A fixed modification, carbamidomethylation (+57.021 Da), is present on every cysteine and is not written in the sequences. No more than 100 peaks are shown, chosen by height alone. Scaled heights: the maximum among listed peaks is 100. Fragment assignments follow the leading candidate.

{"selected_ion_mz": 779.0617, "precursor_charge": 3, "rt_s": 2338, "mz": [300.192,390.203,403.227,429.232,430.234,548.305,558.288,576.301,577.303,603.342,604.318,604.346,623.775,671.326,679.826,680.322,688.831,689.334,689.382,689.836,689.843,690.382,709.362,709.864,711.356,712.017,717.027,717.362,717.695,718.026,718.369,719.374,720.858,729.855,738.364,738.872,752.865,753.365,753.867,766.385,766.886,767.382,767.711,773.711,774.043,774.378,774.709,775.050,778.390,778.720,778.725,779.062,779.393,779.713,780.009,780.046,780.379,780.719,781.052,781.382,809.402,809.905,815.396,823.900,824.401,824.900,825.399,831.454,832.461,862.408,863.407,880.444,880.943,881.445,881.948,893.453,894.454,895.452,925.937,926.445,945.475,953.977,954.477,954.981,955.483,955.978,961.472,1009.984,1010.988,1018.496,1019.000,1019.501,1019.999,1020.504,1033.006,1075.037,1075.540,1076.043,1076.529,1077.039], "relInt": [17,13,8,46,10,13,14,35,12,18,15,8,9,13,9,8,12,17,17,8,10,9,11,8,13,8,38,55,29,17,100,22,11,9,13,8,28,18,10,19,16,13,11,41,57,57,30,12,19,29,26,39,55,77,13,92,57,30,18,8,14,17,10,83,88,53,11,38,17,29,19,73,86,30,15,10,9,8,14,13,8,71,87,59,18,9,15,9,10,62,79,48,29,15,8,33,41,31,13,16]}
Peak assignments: 403.227 is y3 +EVR; 603.342 is y5 +SL; 718.369 is y6 +D; 831.454 is y7 +I; 709.362 is y12^2+; 766.385 is y13^2+ +N; 823.900 is y14^2+ +N[Deamidated]; 880.444 is y15^2+ +L; 953.977 is y16^2+ +F; 1018.496 is y17^2+ +E; 1075.037 is y18^2+ +I; 717.027 is y18^3+; 300.192 is b3 +SVI; 429.232 is b4 +E; 576.301 is b5 +F; 689.382 is b6 +L; 688.831 is b12^2+; 752.865 is b13^2+ +Q; 809.402 is b14^2+ +I; 815.396 is y14-NH3^2+; 945.475 is y16-NH3^2+; 1009.984 is y17-NH3^2+; 558.288 is b5-H2O; 679.826 is b12-H2O^2+; 548.305 is a5; 779.062 is precursor^3+; 390.203 is internal IEF; 430.234 is b4 iso1; 577.303 is b5 iso1; 604.346 is y5 iso1; 680.322 is b12-H2O^2+ iso1; 689.334 is b12^2+ iso1; 689.836 is b12^2+ iso2; 690.382 is b6 iso1; 709.864 is y12^2+ iso1; 717.362 is y18^3+ iso1; 717.695 is y18^3+ iso2; 718.026 is y18^3+ iso3; 719.374 is y6 iso1; 753.365 is b13^2+ iso1; 753.867 is b13^2+ iso2; 766.886 is y13^2+ iso1; 767.382 is y13^2+ iso2; 779.393 is precursor^3+ iso1; 809.905 is b14^2+ iso1; 824.401 is y14^2+ iso1; 824.900 is y14^2+ iso2; 825.399 is y14^2+ iso3; 832.461 is y7 iso1; 880.943 is y15^2+ iso1; 881.445 is y15^2+ iso2; 881.948 is y15^2+ iso3; 954.477 is y16^2+ iso1; 954.981 is y16^2+ iso2; 955.483 is y16^2+ iso3; 1019.000 is y17^2+ iso1; 1019.501 is y17^2+ iso2; 1019.999 is y17^2+ iso3; 1075.540 is y18^2+ iso1; 1076.043 is y18^2+ iso2
Proposed sequence: SVIEFLN[Deamidated]NKSENQIDSLEVR
Conf.: fairly high, 90%
Next best: SVIEFLNN[Deamidated]KSENQIDSLEVR [very low, 10%]
PTMs: deamidation on N7; Molecular formula: C100H163N27O37; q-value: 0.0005

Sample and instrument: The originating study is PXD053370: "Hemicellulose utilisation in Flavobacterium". The sample was prepared from Flavobacterium sp. F52. Sample details: strain: DSM2064 (UW101); material: whole cells; medium: minimal A medium with xyloglucan. The protein sample was treated with trypsin for digestion. The instrument in this experiment was Orbitrap Fusion.